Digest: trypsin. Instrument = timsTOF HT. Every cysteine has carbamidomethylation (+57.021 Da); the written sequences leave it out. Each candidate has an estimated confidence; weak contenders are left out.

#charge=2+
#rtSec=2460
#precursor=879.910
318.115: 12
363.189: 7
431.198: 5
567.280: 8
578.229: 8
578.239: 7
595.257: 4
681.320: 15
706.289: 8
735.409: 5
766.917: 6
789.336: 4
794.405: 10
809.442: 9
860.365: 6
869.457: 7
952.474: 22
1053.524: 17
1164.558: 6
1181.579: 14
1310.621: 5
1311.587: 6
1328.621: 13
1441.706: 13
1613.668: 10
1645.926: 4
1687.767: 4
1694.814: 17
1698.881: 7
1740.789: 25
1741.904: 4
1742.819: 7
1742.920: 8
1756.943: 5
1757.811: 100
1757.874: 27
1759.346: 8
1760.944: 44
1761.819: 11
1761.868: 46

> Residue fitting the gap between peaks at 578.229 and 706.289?
The step is 128.060; glutamine (Q) has residue mass 128.059 and matches it.

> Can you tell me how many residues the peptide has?
A total of 16 residues.

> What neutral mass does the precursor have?
1757.805 Da. Working: subtract the proton mass 1.00728 from the m/z, then multiply by 2.

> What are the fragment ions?
b3: 318.115
y3: 363.189
b4: 431.198
y5: 567.280
b5: 578.229
y6: 681.320
b6: 706.289
b7-H2O: 789.336
y7: 794.405
b8-H2O: 860.365
y9: 952.474
y10: 1053.524
y11-NH3: 1164.558
y11: 1181.579
y12-H2O: 1310.621
y12-NH3: 1311.587
y12: 1328.621
y13: 1441.706
y15: 1687.767

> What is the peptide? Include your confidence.
AMDLM(ox)QTASLNGFDTK [99%]

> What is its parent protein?
Malate dehydrogenase (D1631_07460, A0A3M7LBH1), residues 42 to 57.